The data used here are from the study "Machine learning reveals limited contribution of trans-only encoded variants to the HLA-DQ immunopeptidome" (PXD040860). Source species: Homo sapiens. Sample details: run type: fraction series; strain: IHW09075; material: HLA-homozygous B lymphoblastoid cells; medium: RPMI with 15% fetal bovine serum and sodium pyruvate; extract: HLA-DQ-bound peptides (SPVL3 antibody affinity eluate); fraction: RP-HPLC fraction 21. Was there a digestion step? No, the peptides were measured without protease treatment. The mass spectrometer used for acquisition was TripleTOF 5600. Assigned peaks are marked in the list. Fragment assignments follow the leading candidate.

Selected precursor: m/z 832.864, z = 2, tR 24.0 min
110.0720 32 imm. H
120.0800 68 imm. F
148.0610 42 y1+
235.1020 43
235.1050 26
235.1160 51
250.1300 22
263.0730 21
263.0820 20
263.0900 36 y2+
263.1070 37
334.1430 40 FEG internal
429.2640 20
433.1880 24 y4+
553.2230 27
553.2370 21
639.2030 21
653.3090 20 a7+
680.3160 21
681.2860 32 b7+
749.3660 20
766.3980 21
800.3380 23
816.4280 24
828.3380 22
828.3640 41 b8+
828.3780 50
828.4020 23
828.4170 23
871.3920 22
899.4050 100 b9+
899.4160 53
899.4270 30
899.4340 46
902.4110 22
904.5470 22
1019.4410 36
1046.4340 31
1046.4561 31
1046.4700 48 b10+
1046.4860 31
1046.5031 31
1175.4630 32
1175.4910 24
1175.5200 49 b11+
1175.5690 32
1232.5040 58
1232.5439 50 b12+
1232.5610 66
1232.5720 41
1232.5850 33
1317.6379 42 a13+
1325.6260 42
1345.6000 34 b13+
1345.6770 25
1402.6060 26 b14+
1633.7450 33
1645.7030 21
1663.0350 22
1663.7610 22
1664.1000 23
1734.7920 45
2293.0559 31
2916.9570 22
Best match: ASDVHGNFAFEGIGDE
Conf.: secure, 99%
Modifications: none
Elemental formula: C72H101N19O27
Monoisotopic mass: 1663.7114 Da
Bond coverage: 9 of 15
Source protein: Sorting nexin-17 (SNX17, Q15036)
Neutral mass: 1663.713 Da
Stretches of unproven order: A1-N7